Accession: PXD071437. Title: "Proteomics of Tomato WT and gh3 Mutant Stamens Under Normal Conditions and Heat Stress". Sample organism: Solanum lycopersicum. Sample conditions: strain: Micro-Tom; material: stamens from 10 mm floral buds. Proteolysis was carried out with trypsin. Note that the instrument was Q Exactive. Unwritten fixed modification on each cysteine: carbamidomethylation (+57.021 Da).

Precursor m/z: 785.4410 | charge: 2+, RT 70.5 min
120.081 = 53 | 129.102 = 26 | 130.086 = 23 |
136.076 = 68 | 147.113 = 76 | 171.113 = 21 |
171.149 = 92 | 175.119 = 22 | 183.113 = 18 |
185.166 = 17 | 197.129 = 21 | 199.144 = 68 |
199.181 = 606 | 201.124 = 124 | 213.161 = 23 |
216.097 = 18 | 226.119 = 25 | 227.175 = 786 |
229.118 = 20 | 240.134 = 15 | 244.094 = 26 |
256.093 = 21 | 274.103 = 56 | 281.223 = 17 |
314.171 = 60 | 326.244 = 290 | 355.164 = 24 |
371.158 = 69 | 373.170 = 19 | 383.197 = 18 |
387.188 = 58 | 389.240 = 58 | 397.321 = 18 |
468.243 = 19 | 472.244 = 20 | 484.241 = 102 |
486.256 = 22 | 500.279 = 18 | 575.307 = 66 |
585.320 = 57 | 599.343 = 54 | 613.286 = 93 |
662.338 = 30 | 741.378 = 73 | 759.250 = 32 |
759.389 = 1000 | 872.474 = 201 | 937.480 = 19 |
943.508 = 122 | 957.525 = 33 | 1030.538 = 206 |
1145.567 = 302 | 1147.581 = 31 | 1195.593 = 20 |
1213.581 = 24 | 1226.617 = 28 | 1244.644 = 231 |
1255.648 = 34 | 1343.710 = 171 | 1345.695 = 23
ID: IIVVDSALPSGELEK - near certain
Chemical formula: C70H120N16O24 | Precursor mass error: +0.8 ppm | Intensity explained: 85% | Organism: Solanum lycopersicum | Precursor neutral mass: 1568.867 Da | Residues whose order the peaks leave open: G11-E12, L13-E14
Labelled peaks: y1-H2O (129.102), y1-NH3 (130.086), y1 (147.113), internal VV-CO (171.149), internal IV-CO (185.166), internal VV (199.144), a2 (199.181), internal IV (213.161), b2 (227.175), internal DSA-H2O (256.093), internal DSA (274.103), internal VVD (314.171), b3 (326.244), internal PSGE (371.158), internal VDSA (373.170), internal DSAL (387.188), y3 (389.240), internal PSGEL (484.241), y4-H2O (500.279), y5 (575.307), internal PSGELE (613.286), y6 (662.338), y7-H2O (741.378), y7 (759.389), y8 (872.474), y9 (943.508), y10 (1030.538), y11 (1145.567), y12-H2O (1226.617), y12 (1244.644), y13 (1343.710)